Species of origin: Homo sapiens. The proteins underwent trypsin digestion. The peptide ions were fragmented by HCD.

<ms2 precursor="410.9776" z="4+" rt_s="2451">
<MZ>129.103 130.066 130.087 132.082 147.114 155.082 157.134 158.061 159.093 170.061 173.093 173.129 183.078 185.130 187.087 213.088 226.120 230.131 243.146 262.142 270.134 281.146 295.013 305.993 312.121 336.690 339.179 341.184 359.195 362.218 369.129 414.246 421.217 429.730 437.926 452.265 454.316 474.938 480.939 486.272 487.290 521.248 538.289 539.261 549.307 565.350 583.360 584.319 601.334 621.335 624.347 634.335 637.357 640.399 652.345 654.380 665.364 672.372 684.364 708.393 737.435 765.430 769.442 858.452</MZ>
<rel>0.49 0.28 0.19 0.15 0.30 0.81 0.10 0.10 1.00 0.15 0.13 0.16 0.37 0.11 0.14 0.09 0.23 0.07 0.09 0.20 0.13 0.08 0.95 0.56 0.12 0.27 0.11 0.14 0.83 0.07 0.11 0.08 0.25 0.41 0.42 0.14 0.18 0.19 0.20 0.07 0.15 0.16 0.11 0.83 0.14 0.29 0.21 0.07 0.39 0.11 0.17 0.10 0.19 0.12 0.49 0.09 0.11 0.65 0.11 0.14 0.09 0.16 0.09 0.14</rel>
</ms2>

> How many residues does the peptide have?
A total of 14 residues.

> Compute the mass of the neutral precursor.
1639.881 Da, the result of (m/z minus 1.00728) times 4.

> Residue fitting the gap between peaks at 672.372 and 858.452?
The interval measures 186.080 and matches tryptophan (W), residue mass 186.079.

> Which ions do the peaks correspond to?
147.114 → y1 +K
262.142 → y2 +D
359.195 → y3 +P
487.290 → y4 +K
601.334 → y5 +N
672.372 → y6 +A
336.690 → y6^2
858.452 → y7 +W
429.730 → y7^2
486.272 → y8^2 +L
414.246 → y10^3 +RL
437.926 → y11^3 +A
480.939 → y12^3 +E
129.103 → y1-H2O
130.087 → y1-NH3
341.184 → y3-H2O
421.217 → y7-NH3^2
183.078 → b2-H2O
312.121 → b3-H2O
539.261 → b5-H2O
270.134 → b5-H2O^2
652.345 → b6-H2O
765.430 → b7-H2O
173.093 → a2
213.088 → int. PD
243.146 → int. NK
454.316 → int. ARLL
159.093 → imm W

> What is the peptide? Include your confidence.
EAEARLLWANKPDK (prob. 99%)

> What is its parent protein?
Sorting nexin-1 (SNX1, Q13596), residues 432 to 445.